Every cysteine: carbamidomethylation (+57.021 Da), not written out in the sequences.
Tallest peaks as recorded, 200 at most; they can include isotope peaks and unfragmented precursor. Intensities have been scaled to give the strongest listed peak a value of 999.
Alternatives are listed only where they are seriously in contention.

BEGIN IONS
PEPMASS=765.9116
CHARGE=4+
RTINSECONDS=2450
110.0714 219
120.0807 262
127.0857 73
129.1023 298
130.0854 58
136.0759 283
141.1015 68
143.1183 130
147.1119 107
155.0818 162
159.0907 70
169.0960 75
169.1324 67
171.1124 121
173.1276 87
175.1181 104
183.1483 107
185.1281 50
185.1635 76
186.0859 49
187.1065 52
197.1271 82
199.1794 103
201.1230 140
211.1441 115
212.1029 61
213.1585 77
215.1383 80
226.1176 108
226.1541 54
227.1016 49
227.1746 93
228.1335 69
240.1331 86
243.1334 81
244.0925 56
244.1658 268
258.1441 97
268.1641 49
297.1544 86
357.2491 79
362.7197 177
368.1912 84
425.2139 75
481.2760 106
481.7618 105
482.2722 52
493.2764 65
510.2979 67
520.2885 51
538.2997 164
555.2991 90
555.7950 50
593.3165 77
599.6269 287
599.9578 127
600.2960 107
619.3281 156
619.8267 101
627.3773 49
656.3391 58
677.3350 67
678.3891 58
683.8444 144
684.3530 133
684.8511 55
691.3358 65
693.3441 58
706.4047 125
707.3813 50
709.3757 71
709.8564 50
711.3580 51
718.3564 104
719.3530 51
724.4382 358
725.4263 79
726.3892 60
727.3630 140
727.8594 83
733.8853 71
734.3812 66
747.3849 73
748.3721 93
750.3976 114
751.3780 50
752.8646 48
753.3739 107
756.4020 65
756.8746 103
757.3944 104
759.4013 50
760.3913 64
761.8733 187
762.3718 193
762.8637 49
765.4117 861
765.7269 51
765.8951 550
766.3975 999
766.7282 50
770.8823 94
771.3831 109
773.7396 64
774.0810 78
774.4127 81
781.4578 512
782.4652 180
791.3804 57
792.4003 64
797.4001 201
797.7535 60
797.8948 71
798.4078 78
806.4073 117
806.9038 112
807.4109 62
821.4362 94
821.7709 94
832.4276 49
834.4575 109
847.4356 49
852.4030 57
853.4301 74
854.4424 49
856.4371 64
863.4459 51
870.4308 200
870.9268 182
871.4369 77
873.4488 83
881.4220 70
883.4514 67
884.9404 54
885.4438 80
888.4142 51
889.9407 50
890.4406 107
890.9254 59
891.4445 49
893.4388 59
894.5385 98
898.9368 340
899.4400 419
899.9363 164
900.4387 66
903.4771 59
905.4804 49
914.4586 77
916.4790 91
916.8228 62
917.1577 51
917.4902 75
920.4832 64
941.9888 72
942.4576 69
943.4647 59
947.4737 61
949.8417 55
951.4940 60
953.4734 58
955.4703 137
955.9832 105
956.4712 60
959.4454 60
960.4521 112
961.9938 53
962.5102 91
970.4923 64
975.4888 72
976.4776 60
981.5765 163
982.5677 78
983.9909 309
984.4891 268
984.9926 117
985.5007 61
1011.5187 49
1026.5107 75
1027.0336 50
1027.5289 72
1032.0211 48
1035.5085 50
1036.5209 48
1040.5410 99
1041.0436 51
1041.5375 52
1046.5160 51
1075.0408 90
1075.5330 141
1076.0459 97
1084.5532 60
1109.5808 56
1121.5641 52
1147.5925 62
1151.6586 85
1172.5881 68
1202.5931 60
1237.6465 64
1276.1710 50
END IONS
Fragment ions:
781.46: y9
899.44: b16(2+) M+1
724.44: y8
898.94: b16(2+)
983.99: b18(2+)
129.10: y1-H2O
599.63: b16(3+)
984.49: b18(2+) M+1
244.17: y2
120.08: imm(F)
110.07: imm(H)
797.40: b14-H2O(2+)
870.43: b15(2+)
762.37: b13-NH3(2+)
761.87: b13-H2O(2+)
870.93: b15(2+) M+1
782.47: y9 M+1
362.72: y8(2+)
899.94: b16(2+) M+2
981.58: y11
155.08: internal GP
619.33: b10(2+)
683.84: b11(2+)
1075.53: b20-NH3(2+)
201.12: internal LS
727.36: b12(2+)
955.47: b17(2+)
143.12: internal LG-CO
599.96: b16(3+) M+1
706.40: b6
171.11: internal LG
984.99: b18(2+) M+2
806.41: b14(2+)
211.14: internal LP
806.90: b14(2+) M+1
834.46: b7
771.38: b13(2+) M+1
226.12: internal PGA
147.11: y1
600.30: b16(3+) M+2
183.15: internal LP-CO
890.44: b16-NH3(2+)
481.28: internal PGAAAL
481.76: b8(2+)
718.36: b12-H2O(2+)
619.83: b10(2+) M+1
1040.54: b19(2+)
894.54: y10
258.14: internal GLS
770.88: b13(2+)
962.51: b8
1075.04: b20-H2O(2+)
555.30: b9(2+)
173.13: internal LS-CO
297.15: internal PGAA
240.13: internal GLS-H2O
1151.66: y13
368.19: internal PGAAA
727.86: b12(2+) M+1
725.43: y16(2+)
357.25: y3
593.32: b5
127.09: b2-NH3(2+)
975.49: b18-NH3(2+)
797.89: b14-H2O(2+) M+1
228.13: internal GLG
900.44: b16(2+) M+3
1237.65: b10
807.41: b14(2+) M+2
985.50: b18(2+) M+3
212.10: internal GPG
903.48: y20-H2O(2+)
656.34: b18(3+)
130.09: y1-NH3
1109.58: b9
226.15: y2-H2O
1041.54: b19(2+) M+2
1041.04: b19(2+) M+1
185.13: internal AL
889.94: b16-H2O(2+)
627.38: y7
268.16: internal LGP
186.09: internal QG
1032.02: b19-NH3(2+)
Call: RLGEHIQQFQESSAQGLGLSLGPGAAALPK - secure, 99%
Formula: C134H218N40O42
Matched intensity: 52%
Backbone bonds with an ion: 22 of 29
Measured neutral mass: 3059.617 Da
Stretches of unproven order: R1-H5, G24-A27

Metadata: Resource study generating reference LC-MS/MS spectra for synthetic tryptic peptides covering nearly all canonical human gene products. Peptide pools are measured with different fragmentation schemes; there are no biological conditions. Conditions of this sample: run type: standard. Tandem mass spectra were obtained by HCD. Sample: chemically synthesised peptides.